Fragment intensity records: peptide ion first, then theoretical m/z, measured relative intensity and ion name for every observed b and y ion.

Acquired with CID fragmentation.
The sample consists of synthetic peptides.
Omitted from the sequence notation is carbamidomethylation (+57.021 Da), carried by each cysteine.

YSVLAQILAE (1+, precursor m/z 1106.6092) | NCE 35
445.266[20] <y4>
463.255[20] <b4>
534.292[30] <b5>
573.324[70] <y5>
644.361[140] <y6>
662.351[130] <b6>
757.445[340] <y7>
775.435[470] <b7>
856.514[30] <y8>
888.519[559] <b8>
943.546[30] <y9>
959.556[999] <b9>

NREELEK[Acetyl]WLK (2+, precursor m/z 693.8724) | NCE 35
260.197[100] <y2>
271.151[70] <b2>
400.194[70] <b3>
446.276[350] <y3>
471.238[140] <b7^2>
529.237[240] <b4>
558.800[50] <y8^2>
564.278[130] <b8^2>
616.382[500] <y4>
620.820[130] <b9^2>
636.851[40] <y9^2>
642.321[170] <b5>
745.424[130] <y5>
771.363[579] <b6>
858.508[250] <y6>
941.469[999] <b7>
987.551[80] <y7>
1116.594[170] <y8>
1127.548[739] <b8>
1240.632[669] <b9>

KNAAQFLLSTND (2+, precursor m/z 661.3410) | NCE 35
243.145[10] <b2>
248.088[170] <y2>
314.182[30] <b3>
330.677[20] <b6^2>
349.135[110] <y3>
385.219[60] <b4>
387.219[20] <b7^2>
436.167[420] <y4>
443.761[30] <b8^2>
487.277[20] <b9^2>
513.278[220] <b5>
537.801[30] <b10^2>
549.251[310] <y5>
594.822[150] <b11^2>
773.430[480] <b7>
809.404[230] <y7>
886.515[999] <b8>
937.463[60] <y8>
973.547[220] <b9>
1008.500[20] <y9>
1074.594[120] <b10>
1079.537[20] <y10>
1193.580[20] <y11>

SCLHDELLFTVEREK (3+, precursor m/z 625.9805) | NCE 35
248.070[110] <b2>
249.610[30] <b4^2>
276.155[10] <y2>
330.687[50] <y5^2>
361.154[30] <b3>
381.211[110] <y6^2>
428.187[30] <b7^2>
432.257[160] <y3>
454.745[180] <y7^2>
484.729[50] <b8^2>
498.213[70] <b4>
511.287[80] <y8^2>
558.263[60] <b9^2>
561.299[300] <y4>
567.830[40] <y9^2>
608.787[340] <b10^2>
613.240[60] <b5>
632.351[20] <y10^2>
658.321[10] <b11^2>
660.367[290] <y5>
689.864[290] <y11^2>
722.842[20] <b12^2>
742.282[100] <b6>
758.394[919] <y12^2>
761.415[460] <y6>
800.893[70] <b13^2>
814.936[999] <y13^2>
855.367[280] <b7>
865.414[170] <b14^2>
894.951[30] <y14^2>
908.484[260] <y7>
968.451[320] <b8>
1021.568[30] <y8>
1115.519[70] <b9>
1134.652[10] <y9>
1216.567[10] <b10>
1263.694[10] <y10>

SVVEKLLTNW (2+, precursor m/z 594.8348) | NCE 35
187.108[130] <b2>
205.097[120] <y1>
286.176[80] <b3>
319.140[180] <y2>
385.245[30] <b7^2>
415.219[90] <b4>
420.188[639] <y3>
492.790[100] <b9^2>
501.785[569] <y8^2>
533.272[170] <y4>
543.314[70] <b5>
551.319[30] <y9^2>
646.356[100] <y5>
656.398[170] <b6>
769.482[999] <b7>
774.451[120] <y6>
870.529[250] <b8>
903.493[230] <y7>
984.572[230] <b9>
1002.562[480] <y8>

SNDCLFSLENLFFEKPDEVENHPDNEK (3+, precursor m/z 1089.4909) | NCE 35
390.198[60] <y3>
477.140[30] <b4>
505.225[10] <y4>
541.249[20] <y9^2>
590.224[50] <b5>
602.278[170] <y5>
605.770[60] <y10^2>
663.284[10] <y11^2>
711.810[140] <y12^2>
737.292[40] <b6>
739.337[70] <y6>
775.858[170] <y13^2>
824.324[30] <b7>
840.379[60] <y14^2>
853.380[60] <y7>
913.913[230] <y15^2>
922.930[30] <b15^2>
937.408[40] <b8>
971.456[10] <b16^2>
982.422[80] <y8>
987.447[270] <y16^2>
1028.970[30] <b17^2>
1043.990[160] <y17^2>
1066.451[90] <b9>
1081.491[60] <y9>
1093.491[30] <b18^2>
1101.011[90] <y18^2>
1143.025[20] <b19^2>
1165.532[360] <y19^2>
1180.494[40] <b10>
1207.547[10] <b20^2>
1210.533[90] <y10>
1222.074[320] <y20^2>
1264.568[10] <b21^2>
1265.590[989] <y21^2>
1293.578[60] <b11>
1325.560[40] <y11>
1333.097[110] <b22^2>
1339.125[999] <y22^2>
1395.667[230] <y23^2>
1422.613[200] <y12>
1439.137[80] <b24^2>
1440.646[150] <b12>
1475.682[150] <y24^2>
1496.159[20] <b25^2>
1533.195[90] <y25^2>
1550.708[20] <y13>
1560.680[110] <b26^2>
1587.715[20] <b13>
1716.757[30] <b14>
1826.819[10] <y15>
1844.852[10] <b15>

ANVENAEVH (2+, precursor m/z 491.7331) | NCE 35
156.077[146] <y1>
186.087[414] <b2>
228.116[24] <y4^2>
255.145[97] <y2>
285.156[292] <b3>
384.188[292] <y3>
399.193[280] <y7^2>
414.198[305] <b4>
455.225[244] <y4>
456.215[195] <y8^2>
528.241[37] <b5>
569.268[548] <y5>
599.278[305] <b6>
698.310[999] <y6>
728.321[49] <b7>
797.379[755] <y7>
827.389[146] <b8>

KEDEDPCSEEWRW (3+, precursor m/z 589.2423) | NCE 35
205.097[70] <y1>
338.664[10] <y4^2>
357.651[30] <b6^2>
361.198[120] <y2>
403.185[90] <y5^2>
437.666[90] <b7^2>
446.701[110] <y6^2>
481.182[60] <b8^2>
502.214[30] <b4>
545.703[190] <b9^2>
547.278[420] <y3>
575.243[110] <y8^2>
610.225[260] <b10^2>
617.241[190] <b5>
632.756[30] <y9^2>
676.320[210] <y4>
703.264[180] <b11^2>
714.294[20] <b6>
781.315[999] <b12^2>
805.363[90] <y5>
874.325[120] <b7>
892.395[140] <y6>
961.357[40] <b8>
1090.399[20] <b9>

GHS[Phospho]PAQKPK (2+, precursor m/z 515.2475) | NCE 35
195.088[300] <b2>
244.166[150] <y2>
362.086[190] <b3>
372.261[140] <y3>
393.668[30] <b7^2>
418.207[20] <y7^2>
442.195[30] <b8^2>
486.737[40] <y8^2>
500.319[60] <y4>
530.176[30] <b5>
571.356[20] <y5>
658.234[150] <b6>
668.409[999] <y6>
786.329[240] <b7>
835.407[250] <y7>